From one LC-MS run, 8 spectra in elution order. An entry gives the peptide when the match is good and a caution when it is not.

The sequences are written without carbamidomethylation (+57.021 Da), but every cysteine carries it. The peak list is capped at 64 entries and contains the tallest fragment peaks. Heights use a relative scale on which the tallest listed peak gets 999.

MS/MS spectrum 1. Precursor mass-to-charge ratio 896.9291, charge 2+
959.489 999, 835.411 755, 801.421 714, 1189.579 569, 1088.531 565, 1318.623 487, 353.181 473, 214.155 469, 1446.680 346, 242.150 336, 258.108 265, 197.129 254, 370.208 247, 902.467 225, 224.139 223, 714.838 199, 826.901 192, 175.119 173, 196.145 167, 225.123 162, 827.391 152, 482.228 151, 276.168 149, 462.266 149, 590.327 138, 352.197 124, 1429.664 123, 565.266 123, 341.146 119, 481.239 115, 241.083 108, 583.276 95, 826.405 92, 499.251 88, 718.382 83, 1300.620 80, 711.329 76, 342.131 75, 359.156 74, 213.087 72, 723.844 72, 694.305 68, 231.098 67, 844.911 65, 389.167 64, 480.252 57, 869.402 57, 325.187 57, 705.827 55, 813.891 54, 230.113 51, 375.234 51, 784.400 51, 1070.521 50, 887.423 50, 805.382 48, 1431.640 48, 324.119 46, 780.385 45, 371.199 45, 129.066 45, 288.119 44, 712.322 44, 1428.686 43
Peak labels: -
Match: no peptide assigned

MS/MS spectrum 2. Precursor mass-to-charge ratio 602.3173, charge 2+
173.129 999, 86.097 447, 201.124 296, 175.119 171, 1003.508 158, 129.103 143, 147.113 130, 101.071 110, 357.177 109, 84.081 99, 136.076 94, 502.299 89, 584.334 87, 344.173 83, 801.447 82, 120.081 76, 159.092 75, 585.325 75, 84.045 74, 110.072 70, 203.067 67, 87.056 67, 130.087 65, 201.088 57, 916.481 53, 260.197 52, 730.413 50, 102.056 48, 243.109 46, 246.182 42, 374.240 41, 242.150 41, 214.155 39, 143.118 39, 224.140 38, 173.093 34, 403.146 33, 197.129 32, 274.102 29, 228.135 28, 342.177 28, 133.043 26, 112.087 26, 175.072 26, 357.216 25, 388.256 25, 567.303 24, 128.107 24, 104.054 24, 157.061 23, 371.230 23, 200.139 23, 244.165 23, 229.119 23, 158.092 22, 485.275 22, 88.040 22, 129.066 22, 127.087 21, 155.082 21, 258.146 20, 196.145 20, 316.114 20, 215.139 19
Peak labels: -
Match: no reliable match

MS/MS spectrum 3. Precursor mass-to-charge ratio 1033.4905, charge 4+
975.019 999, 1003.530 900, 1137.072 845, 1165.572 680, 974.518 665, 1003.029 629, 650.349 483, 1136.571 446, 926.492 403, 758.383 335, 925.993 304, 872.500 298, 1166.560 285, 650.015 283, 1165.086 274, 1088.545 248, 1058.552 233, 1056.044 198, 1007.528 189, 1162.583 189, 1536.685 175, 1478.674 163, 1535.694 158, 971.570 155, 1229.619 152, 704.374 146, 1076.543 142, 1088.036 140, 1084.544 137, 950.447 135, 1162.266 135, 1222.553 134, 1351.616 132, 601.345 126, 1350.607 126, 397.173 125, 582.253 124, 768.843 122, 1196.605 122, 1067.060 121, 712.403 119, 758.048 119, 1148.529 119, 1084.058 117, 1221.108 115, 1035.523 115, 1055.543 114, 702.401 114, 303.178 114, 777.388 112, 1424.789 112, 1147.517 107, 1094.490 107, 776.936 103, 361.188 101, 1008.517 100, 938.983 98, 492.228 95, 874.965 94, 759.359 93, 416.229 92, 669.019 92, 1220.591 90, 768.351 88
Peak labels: -
Match: none found

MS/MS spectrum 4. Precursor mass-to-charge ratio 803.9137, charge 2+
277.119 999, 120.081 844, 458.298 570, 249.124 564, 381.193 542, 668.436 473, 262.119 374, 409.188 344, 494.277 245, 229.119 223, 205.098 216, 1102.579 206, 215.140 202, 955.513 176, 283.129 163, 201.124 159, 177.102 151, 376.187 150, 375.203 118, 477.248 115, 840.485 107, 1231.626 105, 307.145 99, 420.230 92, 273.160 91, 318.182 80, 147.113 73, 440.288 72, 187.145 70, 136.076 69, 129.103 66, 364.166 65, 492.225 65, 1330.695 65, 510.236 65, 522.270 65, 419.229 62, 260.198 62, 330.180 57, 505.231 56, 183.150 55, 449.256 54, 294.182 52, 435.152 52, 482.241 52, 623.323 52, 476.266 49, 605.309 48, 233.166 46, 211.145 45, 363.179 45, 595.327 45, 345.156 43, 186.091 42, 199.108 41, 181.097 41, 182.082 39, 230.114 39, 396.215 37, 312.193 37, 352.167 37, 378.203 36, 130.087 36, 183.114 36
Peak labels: imm. F at 120.081; y1-H2O at 129.103; y1-NH3 at 130.087; y1 at 147.113; a2 at 249.124; b2 at 277.119; internal LPT-H2O at 294.182; internal LPT at 312.193; b3 at 376.187; b4 at 505.231; y8 at 840.485; y9 at 955.513; y10 at 1102.579; y11 at 1231.626; y12 at 1330.695
Match: FEVEFDGEPLPTVK - 85%
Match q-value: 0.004; Source protein: Ig-like domain-containing protein (HERILL_LOCUS3798, A0A7R8UGW0)

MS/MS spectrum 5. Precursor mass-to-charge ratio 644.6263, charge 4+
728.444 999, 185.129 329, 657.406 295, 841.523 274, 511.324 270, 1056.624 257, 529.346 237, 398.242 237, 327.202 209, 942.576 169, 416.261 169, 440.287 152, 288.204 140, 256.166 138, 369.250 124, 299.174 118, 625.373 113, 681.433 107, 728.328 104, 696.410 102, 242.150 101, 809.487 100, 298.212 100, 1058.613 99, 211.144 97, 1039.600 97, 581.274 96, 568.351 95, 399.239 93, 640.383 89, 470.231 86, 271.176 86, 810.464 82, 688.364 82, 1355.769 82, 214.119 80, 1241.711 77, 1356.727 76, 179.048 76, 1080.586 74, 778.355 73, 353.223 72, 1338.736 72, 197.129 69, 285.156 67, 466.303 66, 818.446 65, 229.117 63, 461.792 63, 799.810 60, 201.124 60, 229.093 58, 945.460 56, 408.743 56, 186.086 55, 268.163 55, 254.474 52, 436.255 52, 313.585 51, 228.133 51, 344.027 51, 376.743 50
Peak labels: -
Match: unknown

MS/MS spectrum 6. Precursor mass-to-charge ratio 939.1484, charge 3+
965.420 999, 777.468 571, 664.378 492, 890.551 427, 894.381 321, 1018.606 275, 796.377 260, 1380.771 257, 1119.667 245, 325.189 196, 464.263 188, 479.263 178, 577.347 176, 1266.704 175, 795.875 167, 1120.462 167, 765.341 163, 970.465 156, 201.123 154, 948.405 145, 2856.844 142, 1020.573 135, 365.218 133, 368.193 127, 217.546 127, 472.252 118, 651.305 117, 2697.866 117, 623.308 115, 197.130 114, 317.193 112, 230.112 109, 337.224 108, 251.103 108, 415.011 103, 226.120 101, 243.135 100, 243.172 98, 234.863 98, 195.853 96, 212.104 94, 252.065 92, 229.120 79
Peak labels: -
Match: unidentified

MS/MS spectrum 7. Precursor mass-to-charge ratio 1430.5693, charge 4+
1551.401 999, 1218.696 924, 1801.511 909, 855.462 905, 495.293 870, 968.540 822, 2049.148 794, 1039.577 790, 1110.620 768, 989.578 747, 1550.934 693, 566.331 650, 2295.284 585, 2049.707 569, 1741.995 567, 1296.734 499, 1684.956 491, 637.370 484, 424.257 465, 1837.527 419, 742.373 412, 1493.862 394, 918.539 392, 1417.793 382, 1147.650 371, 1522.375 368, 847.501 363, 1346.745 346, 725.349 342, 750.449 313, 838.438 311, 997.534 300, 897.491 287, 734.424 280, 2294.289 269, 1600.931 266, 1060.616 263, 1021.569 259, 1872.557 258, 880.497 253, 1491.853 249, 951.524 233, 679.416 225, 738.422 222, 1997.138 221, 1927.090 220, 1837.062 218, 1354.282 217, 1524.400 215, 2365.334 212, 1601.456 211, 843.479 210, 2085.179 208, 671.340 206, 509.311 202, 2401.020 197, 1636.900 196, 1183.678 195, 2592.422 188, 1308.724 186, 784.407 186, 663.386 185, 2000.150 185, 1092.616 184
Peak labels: -
Match: no peptide assigned

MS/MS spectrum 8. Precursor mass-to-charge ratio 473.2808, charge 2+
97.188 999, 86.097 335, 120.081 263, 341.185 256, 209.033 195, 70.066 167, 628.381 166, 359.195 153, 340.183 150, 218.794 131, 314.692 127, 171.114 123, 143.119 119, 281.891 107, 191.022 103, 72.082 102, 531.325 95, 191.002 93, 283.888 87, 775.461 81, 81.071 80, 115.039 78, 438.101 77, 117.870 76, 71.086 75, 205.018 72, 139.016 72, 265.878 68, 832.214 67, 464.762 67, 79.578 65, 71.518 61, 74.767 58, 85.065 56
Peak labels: -
Match: no confident match

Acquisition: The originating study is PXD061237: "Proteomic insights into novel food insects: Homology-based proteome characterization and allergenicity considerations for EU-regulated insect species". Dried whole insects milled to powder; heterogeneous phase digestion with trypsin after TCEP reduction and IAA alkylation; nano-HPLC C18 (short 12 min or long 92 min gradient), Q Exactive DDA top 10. Experimental condition: material: dried whole insect powder. The digestion used trypsin. These spectra were measured on Q Exactive HF.